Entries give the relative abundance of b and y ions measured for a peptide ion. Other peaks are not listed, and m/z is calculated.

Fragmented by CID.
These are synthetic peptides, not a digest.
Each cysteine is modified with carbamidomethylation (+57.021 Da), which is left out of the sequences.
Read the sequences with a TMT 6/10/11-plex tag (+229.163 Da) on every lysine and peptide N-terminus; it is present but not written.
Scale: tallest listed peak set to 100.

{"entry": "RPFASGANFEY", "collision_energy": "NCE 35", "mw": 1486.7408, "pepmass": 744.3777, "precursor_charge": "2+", "peak_mz": [386.271, 423.245, 458.192, 458.764, 515.785, 572.235, 589.319, 630.393, 653.841, 701.430, 788.462, 845.483, 916.520, 1030.563, 1102.484, 1177.632, 1306.674], "int": [7, 1, 1, 4, 41, 1, 37, 3, 100, 4, 2, 2, 7, 14, 6, 6, 3], "assignment": ["b1", "b6++", "y3", "b7++", "b8++", "y4", "b9++", "b3", "b10++", "b4", "b5", "b6", "b7", "b8", "y10", "b9", "b10"]}

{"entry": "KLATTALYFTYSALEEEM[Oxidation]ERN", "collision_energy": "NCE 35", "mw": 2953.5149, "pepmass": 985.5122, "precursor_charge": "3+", "peak_mz": [386.278, 418.204, 436.802, 487.326, 522.845, 565.240, 579.387, 587.428, 612.264, 660.918, 694.282, 734.452, 744.320, 771.549, 784.976, 817.854, 823.325, 866.508, 872.597, 899.385, 910.024, 945.542, 952.368, 973.645, 1002.085, 1044.682, 1065.452, 1066.606, 1131.127, 1136.489, 1157.766, 1195.648, 1223.521, 1269.166, 1320.829, 1333.687, 1386.584, 1411.738, 1467.898, 1487.632, 1568.945, 1634.700, 1797.764], "int": [2, 4, 6, 14, 43, 14, 53, 4, 2, 78, 18, 53, 2, 6, 86, 4, 35, 16, 4, 4, 76, 24, 55, 8, 27, 8, 45, 100, 49, 31, 18, 39, 45, 29, 16, 27, 22, 2, 8, 14, 4, 10, 6], "assignment": ["b3++", "y3", "b4++", "b5++", "b6++", "y4", "b7++", "b1", "y10++", "b8++", "y5", "b9++", "y12++", "b3", "b10++", "y13++", "y6", "b11++", "b4", "y14++", "b12++", "b13++", "y7", "b5", "b14++", "b6", "y8", "b15++", "b16++", "y9", "b7", "b17++", "y10", "b18++", "b8", "b19++", "y11", "b20++", "b9", "y12", "b10", "y13", "y14"]}

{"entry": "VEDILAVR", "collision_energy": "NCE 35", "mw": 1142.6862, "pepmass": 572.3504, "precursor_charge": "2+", "peak_mz": [175.119, 229.658, 274.187, 329.239, 345.224, 458.281, 573.308, 686.392, 799.476, 815.462, 870.513, 969.582], "int": [39, 6, 6, 48, 9, 95, 15, 96, 62, 43, 100, 53], "assignment": ["y1", "y4++", "y2", "b1", "y3", "b2", "b3", "b4", "b5", "y7", "b6", "b7"]}